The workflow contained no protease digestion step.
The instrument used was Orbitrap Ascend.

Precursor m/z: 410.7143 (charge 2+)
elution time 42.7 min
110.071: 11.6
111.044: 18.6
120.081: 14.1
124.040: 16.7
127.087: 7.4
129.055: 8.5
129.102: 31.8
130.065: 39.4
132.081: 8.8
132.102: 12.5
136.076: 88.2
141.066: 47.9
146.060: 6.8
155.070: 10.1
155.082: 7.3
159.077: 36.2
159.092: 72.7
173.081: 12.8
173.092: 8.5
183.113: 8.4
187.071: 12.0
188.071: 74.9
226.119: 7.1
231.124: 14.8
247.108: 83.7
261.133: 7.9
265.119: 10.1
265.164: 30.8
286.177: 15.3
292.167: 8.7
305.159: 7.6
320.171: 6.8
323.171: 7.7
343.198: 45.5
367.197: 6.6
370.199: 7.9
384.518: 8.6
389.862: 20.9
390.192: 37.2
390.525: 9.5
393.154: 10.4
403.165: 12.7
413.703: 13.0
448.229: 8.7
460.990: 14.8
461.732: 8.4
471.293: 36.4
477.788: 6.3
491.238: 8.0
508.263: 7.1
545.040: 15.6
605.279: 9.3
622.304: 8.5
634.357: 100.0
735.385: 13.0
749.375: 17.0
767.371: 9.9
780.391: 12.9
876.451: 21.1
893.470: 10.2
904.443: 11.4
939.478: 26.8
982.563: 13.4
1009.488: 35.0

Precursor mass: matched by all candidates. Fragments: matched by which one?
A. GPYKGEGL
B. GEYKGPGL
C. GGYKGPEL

It's B: GEYKGPGL. A count of matched b and y ions gives 2 for A, 6 for B and 1 for C.

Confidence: 98%
Fragment annotation: 132.102 y1 | 286.177 y3 | 343.198 y4 | 471.293 y5 | 634.357 y6 | 187.071 b2 | 159.077 a2 | 136.076 immonium Y